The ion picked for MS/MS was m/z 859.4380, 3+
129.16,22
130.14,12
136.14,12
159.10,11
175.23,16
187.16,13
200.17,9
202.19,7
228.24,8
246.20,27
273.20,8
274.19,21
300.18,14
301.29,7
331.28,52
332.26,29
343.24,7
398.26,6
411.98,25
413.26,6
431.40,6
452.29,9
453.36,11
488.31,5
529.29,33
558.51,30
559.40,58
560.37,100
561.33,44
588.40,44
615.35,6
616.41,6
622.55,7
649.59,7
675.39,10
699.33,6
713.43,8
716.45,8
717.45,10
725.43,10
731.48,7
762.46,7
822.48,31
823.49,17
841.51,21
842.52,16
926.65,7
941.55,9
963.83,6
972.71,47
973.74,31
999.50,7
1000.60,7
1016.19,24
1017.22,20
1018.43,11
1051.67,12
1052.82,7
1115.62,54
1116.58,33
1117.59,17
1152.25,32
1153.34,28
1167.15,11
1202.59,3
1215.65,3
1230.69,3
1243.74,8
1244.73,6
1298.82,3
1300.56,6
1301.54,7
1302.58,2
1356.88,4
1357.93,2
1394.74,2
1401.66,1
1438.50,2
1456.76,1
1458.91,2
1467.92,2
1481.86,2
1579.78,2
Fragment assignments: Imm-Y at 136.14; Imm-W at 159.10; y1+ at 175.23; a2+ at 246.20; b2+ at 274.19; b3-H2O+ at 343.24; y8++ at 411.98; y3+ at 413.26; y4-H2O+ at 452.29; y4-NH3+ or y13+++ at 453.36; b5-NH3+ or b11++ at 529.29; y11++ at 558.51; b6-H2O+ at 615.35; y12++ at 622.55; b7-NH3+ at 713.43; y7+ at 725.43; b14++ at 731.48; y8+ at 822.48; y8+ isotope at 823.49; b18++ at 926.65; y19++ at 972.71; y20++ at 1016.19; y21++ at 1051.67; y11+ at 1115.62; y11+ isotope at 1116.58; y23++ at 1152.25; b12-H2O+ at 1202.59; y12+ at 1243.74; y12+ isotope at 1244.73; y13+ at 1356.88; y13+ isotope at 1357.93
What it could be:
1. SWSNASPVGNGYIKPPVPPASGTHR, 0.98
Chemical formula: C115H174N34O34
Error: -0.4 ppm
Intensity explained: 42%
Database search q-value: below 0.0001
Taxon: Mus musculus
Residues whose order the peaks leave open: S1-W2, S3-N4, P7-Y12, P15-V17, P19-G22, T23-H24

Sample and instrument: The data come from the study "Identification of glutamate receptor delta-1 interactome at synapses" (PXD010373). Sample species: Mus musculus. The proteins were cleaved with trypsin. Instrument and fragmentation method: Orbitrap Fusion Lumos, HCD. Fragment masses are of low resolution, good to about 0.5 m/z.